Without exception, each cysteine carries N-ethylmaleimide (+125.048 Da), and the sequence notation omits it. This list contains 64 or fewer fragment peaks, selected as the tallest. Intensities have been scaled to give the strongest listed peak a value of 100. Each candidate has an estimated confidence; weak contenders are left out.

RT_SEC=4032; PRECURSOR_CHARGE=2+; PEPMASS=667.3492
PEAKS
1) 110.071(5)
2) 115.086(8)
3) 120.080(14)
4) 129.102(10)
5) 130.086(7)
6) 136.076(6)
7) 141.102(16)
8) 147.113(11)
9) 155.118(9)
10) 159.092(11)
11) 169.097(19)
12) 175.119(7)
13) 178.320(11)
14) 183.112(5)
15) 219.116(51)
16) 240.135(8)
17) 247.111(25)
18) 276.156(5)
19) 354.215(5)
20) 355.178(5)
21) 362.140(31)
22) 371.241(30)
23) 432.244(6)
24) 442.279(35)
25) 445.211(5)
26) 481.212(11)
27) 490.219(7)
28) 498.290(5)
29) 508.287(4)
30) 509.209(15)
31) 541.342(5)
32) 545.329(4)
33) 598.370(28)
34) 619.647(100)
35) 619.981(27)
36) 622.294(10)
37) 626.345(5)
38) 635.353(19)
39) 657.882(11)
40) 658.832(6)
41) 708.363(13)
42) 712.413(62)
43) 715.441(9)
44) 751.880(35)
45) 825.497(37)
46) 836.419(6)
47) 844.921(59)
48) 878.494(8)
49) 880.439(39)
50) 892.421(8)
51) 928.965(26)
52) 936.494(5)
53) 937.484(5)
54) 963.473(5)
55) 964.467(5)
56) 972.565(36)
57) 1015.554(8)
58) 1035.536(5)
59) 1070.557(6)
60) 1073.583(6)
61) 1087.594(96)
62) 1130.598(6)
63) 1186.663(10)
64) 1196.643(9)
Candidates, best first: {"M(+15.99)VDFLNGVAPVR": "99%"}
Mods: oxidation on M1 | Formula: C59H96N16O17S | Monoisotopic mass: 1332.6860 Da | Matched intensity: 53% | Measured neutral mass: 1332.684 Da
Peak assignments: 120.08 [imm. F]; 141.10 [internal-AP-CO]; 169.10 [internal-AP]; 175.12 [y_1]; 183.11 [b_2-CH4SO]; 219.12 [a_2]; 247.11 [b_2]; 354.22 [y_3-NH3]; 362.14 [b_3]; 371.24 [y_3]; 442.28 [y_4]; 445.21 [b_4-CH4SO]; 481.21 [a_4]; 509.21 [b_4]; 598.37 [y_6]; 622.29 [b_5]; 635.35 [precursor-CH4SO(2+)]; 712.41 [y_7]; 825.50 [y_8]; 892.42 [b_8]; 963.47 [b_9]; 972.57 [y_9]; 1087.59 [y_10]; 1186.66 [y_11]

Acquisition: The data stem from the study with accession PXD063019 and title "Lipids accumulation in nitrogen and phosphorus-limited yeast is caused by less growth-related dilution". Organisms in this study: Yarrowia lipolytica and Rhodotorula toruloides. Sample details: strain: IFO0880; material: cells; method: label-free data-dependent acquisition, Orbitrap Fusion Lumos. Digestion was done with trypsin. MS/MS fragmentation: HCD.